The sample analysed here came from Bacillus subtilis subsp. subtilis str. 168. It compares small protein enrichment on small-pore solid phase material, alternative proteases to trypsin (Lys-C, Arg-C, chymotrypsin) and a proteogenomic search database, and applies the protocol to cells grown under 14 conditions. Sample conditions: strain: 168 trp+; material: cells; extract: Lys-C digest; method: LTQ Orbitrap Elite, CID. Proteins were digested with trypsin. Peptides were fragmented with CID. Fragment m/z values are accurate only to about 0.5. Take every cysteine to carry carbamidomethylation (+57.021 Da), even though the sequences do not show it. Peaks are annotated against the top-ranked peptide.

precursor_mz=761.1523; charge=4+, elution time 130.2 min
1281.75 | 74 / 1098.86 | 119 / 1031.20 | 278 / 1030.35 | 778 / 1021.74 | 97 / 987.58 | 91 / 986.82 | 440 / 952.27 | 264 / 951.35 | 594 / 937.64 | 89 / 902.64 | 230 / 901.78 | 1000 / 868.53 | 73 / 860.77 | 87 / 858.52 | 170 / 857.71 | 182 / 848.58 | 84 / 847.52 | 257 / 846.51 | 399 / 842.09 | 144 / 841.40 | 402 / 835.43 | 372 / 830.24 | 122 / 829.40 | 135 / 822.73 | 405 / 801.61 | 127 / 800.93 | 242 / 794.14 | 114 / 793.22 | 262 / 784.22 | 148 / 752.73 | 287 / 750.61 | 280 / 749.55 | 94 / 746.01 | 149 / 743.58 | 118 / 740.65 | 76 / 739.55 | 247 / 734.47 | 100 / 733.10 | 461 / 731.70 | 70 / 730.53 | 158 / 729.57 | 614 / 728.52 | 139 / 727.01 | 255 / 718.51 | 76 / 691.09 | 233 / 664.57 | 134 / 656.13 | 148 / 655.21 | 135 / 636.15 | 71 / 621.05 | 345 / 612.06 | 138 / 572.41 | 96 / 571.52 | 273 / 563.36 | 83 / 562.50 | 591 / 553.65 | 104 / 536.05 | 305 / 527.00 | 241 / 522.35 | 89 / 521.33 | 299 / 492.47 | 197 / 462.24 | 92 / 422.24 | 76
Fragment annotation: 422.24 = y3 +FQK; 521.33 = y4 +V; 636.15 = y5 +D; 749.55 = y6 +I; 729.57 = y12(2+); 822.73 = y14(2+) +GE; 901.78 = y16(2+) +SA; 951.35 = y17(2+) +V; 986.82 = y18(2+) +A; 1030.35 = y19(2+) +S; 1098.86 = y20(2+) +H; 462.24 = b3 +(+43.01)-RFD; 846.51 = b7; 492.47 = b8(2+) +H; 536.05 = b9(2+) +S; 571.52 = b10(2+) +A; 621.05 = b11(2+) +V; 664.57 = b12(2+) +S; 728.52 = b14(2+) +AG; 793.22 = b15(2+) +E; 1281.75 = y24-H2O(2+); 829.40 = b7-NH3; 691.09 = b13-H2O(2+); 733.10 = y20(3+) or b6; 841.40 = b16(2+) or b23(3+); 522.35 = y4 isotope; 847.52 = b7 isotope
Proposed sequence: (+43.01)-RFDLSALHSAVSAGEPLNREVIDVFQK (confidence 0.80) or another sequence or form (confidence 0.20)